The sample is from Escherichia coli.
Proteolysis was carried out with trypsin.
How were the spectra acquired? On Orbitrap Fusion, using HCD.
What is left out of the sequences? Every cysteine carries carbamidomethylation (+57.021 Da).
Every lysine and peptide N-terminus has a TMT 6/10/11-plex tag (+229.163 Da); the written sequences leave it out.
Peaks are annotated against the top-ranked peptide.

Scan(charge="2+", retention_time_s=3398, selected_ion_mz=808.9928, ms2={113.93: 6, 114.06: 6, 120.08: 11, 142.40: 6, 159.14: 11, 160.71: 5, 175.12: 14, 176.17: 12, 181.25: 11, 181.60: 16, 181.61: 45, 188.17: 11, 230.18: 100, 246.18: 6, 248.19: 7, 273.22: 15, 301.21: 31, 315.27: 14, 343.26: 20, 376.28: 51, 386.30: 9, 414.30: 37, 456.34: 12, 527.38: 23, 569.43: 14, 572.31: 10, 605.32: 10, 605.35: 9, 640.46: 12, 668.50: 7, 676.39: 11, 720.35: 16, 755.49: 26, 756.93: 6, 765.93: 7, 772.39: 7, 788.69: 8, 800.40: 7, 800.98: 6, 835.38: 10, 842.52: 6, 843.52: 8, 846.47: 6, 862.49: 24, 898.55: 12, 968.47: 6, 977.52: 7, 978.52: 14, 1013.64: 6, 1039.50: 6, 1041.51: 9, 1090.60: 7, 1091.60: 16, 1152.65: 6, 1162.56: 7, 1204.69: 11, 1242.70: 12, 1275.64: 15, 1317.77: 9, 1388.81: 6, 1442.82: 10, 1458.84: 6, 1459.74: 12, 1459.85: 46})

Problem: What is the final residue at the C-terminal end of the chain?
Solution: The residue is lysine (K).

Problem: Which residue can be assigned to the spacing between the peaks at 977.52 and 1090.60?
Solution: The difference is 113.08, which corresponds to leucine or isoleucine (L/I), residue mass 113.08.

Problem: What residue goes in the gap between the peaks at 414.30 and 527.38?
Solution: The gap is 113.08, which matches leucine or isoleucine (L/I), residue mass 113.08.

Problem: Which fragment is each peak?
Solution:
376.28 y1
414.30 b2
301.21 b1
755.49 b5
862.49 y6
527.38 b3
273.22 a1
640.46 b4
676.39 y4
605.35 y3
386.30 a2
1090.60 y8
977.52 y7
842.52 b6

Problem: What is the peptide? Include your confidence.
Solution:
* ALLLDSVANDK (0.99)

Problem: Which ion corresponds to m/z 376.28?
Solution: mz=376.28; ion=y1; description=the last residue (K), charge 1+